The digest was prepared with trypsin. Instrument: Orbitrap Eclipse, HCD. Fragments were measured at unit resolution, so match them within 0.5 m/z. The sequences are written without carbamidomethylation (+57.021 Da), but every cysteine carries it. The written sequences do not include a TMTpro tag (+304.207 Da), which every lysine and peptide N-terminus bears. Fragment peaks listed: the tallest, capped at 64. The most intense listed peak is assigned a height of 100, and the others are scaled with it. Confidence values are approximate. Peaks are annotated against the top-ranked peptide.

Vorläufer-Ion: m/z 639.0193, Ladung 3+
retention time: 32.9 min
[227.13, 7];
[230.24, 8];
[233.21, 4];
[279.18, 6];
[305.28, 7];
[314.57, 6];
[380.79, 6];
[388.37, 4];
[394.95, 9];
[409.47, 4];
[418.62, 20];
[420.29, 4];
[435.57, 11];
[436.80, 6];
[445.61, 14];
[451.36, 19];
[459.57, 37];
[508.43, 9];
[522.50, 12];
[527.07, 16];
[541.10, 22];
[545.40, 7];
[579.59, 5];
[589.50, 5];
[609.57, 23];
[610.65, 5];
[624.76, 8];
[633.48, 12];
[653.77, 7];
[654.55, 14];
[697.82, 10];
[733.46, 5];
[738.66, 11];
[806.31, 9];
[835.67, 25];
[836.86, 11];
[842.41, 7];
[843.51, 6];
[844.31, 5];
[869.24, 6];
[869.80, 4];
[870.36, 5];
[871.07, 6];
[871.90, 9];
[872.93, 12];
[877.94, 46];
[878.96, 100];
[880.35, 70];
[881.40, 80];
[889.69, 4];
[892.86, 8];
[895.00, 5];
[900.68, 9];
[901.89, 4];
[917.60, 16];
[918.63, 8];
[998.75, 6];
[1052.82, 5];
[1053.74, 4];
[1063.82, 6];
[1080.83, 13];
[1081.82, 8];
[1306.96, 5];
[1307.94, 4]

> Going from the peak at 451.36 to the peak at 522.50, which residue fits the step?
Observed 71.14, residue mass 71.04, matched to alanine (A).

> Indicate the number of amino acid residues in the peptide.
11 residues long.

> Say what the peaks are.
451.36 = y1 +K; 522.50 = y2 +A; 609.57 = y3 +S; 738.66 = y4 +E; 835.67 = y5 +P; 418.62 = y5^2; 998.75 = y6 +Y; 394.95 = b4^2; 917.60 = b5 +E; 459.57 = b5^2; 1080.83 = b6 +Y; 541.10 = b6^2; 589.50 = b7^2 +P; 1306.96 = b8 +E; 697.82 = b9^2 +S; 409.47 = y5-18^2; 545.40 = b2-17; 900.68 = b5-17; 633.48 = precursor-18^3; 610.65 = y3 isotope; 836.86 = y5 isotope; 918.63 = b5 isotope; 1081.82 = b6 isotope; 1307.94 = b8 isotope

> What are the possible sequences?
#1 RTPEEYPESAK, very strong, 99%

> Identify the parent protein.
N(G),N(G)-dimethylarginine dimethylaminohydrolase 1 (Ddah1, Q9CWS0), residues 237 to 247.

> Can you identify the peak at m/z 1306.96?
The ion b8 accounts for m/z 1306.96: the first 8 residues (RTPEEYPE), charge 1+.